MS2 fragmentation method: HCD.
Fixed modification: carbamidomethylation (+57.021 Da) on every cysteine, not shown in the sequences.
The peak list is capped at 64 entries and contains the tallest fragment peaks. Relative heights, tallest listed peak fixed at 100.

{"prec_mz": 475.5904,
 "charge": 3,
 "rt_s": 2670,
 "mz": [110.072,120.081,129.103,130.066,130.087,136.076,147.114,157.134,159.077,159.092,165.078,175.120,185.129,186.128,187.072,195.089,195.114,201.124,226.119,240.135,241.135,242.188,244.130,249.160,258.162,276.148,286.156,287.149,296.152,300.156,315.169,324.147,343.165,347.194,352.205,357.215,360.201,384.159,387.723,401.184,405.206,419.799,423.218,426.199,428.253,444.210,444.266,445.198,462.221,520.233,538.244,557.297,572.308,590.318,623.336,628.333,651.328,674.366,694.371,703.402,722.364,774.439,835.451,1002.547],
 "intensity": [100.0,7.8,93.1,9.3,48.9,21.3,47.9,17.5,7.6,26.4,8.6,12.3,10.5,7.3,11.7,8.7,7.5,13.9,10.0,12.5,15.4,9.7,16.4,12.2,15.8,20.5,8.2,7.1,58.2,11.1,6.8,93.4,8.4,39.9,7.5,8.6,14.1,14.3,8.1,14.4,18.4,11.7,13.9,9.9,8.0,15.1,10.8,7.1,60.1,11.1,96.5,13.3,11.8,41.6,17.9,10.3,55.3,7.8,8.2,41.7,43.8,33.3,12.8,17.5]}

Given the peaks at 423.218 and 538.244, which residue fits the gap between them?
The separation is 115.026, consistent with aspartate (D) at residue mass 115.027.

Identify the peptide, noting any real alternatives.
1. HWVDIALKDAEK (99%)

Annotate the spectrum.
110.072 is imm H, 129.103 is y(1)-H2O+, 130.087 is y(1)-NH3+, 147.114 is y(1)+, 157.134 is int(IA-CO), 159.077 is int(DA-CO), 159.092 is imm W, 185.129 is int(IA), 187.072 is int(DA), 242.188 is int(LK), 244.130 is int(KD), 258.162 is int(WV-CO), 286.156 is int(WV), 287.149 is y(5)-NH3++, 296.152 is a(2)+, 300.156 is int(DIA), 315.169 is int(KDA), 324.147 is b(2)+, 347.194 is y(3)+, 352.205 is y(6)++, 357.215 is int(LKD), 387.723 is y(7)++, 401.184 is int(WVD), 405.206 is b(3)-H2O+, 423.218 is b(3)+, 428.253 is int(ALKD), 444.210 is y(4)-H2O+, 444.266 is y(8)++, 445.198 is y(4)-NH3+, 462.221 is y(4)+, 520.233 is b(4)-H2O+, 538.244 is b(4)+, 572.308 is y(5)-H2O+, 590.318 is y(5)+, 623.336 is a(5)+, 651.328 is b(5)+, 694.371 is a(6)+, 703.402 is y(6)+, 722.364 is b(6)+, 774.439 is y(7)+, 835.451 is b(7)+, 1002.547 is y(9)+

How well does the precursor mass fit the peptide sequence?
Expected m/z 475.5893; deviation +2.4 ppm.

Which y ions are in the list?
y1, y3, y4, y5, y6, y7, y8 and y9.